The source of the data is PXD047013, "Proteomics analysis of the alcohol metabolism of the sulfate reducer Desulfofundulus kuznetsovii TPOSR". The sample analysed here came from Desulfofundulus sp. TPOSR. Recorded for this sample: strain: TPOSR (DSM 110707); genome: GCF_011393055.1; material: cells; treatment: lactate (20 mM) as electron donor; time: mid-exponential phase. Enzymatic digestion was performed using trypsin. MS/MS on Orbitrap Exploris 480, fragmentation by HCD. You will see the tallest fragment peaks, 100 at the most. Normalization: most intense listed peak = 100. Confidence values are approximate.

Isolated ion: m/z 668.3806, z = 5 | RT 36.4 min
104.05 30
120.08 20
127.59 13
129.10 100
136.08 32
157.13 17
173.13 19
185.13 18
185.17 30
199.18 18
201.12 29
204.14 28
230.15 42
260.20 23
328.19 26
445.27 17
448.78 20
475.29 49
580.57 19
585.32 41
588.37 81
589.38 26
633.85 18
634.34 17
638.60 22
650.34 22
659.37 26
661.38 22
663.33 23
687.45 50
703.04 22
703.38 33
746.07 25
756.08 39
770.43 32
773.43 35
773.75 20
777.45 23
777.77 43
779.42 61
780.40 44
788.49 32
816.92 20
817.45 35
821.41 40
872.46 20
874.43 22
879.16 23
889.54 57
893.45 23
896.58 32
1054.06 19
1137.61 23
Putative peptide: TKPHVNVGTIGHVDHGKTTLTAAITTVLATVGK
Conf.: very likely, 90%
Modifications: none; Formula: C147H249N43O45; Intensity explained: 35%; Cleavages seen: 8 of 32; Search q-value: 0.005; Protein match: Elongation factor Tu (tuf, A0A1M6M036); Protein positions: 9-41; Measured neutral mass: 3336.867 Da; Order not shown by the fragments: T1-K2, P3-A23, A29-V31, G32-K33
Assignments:
mz,ion
129.10,y1-H2O
588.37,y6
779.42,b23³⁺
889.54,y9
687.45,y7
475.29,y5
230.15,b2
788.49,y8
204.14,y2
659.37,b6-H2O
816.92,b16-NH3²⁺
445.27,y9²⁺